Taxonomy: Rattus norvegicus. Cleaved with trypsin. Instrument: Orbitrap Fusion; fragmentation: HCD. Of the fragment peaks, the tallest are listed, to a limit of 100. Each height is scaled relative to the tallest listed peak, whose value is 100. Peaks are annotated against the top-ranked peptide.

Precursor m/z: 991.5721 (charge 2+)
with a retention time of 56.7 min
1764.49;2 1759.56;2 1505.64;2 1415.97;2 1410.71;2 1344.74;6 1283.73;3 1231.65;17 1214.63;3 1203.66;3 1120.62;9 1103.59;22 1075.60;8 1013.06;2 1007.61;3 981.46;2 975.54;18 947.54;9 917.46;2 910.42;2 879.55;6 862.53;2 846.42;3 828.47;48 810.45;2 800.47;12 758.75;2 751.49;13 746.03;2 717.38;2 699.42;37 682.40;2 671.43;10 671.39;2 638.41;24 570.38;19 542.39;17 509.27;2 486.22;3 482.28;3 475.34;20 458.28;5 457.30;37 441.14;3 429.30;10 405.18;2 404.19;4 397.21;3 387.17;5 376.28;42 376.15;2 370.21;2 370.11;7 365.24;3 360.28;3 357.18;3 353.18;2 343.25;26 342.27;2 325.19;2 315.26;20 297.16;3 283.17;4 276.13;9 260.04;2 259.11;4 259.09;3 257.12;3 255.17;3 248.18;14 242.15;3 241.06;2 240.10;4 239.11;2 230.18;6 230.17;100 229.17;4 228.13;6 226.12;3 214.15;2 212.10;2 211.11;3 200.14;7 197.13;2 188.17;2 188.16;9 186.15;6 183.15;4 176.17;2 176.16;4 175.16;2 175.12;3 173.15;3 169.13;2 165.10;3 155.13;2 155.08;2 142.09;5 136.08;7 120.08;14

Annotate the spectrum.
  120.08 Imm-F
  136.08 Imm-Y
  200.14 NL-CO internal
  214.15 QL-CO internal
  228.13 NL internal
  230.17 whole tag
  242.15 QL internal
  257.12 QQ internal
  259.09 EE internal
  276.13 FQ internal
  315.26 a1
  343.25 b1
  357.18 NLE internal
  370.21 QQL internal
  376.28 y1
  387.17 EFQ-H2O internal
  404.19 FQQ internal
  405.18 EFQ internal
  429.30 a2
  457.30 b2
  475.34 y2
  486.22 NLEE internal
  542.39 a3
  570.38 b3
  638.41 y3
  671.43 a4
  682.40 b4-NH3
  699.42 b4
  751.49 y4
  800.47 a5
  810.45 b5-H2O
  828.47 b5
  862.53 y5-NH3
  879.55 y5
  947.54 a6
  975.54 b6
  1007.61 y6
  1075.60 a7
  1103.59 b7
  1203.66 a8
  1214.63 b8-NH3
  1231.65 b8
  1283.73 y8
  1344.74 b9

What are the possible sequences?
[TMT6plex]-LNLEEFQQLYVK[TMT6plex], secure, 99%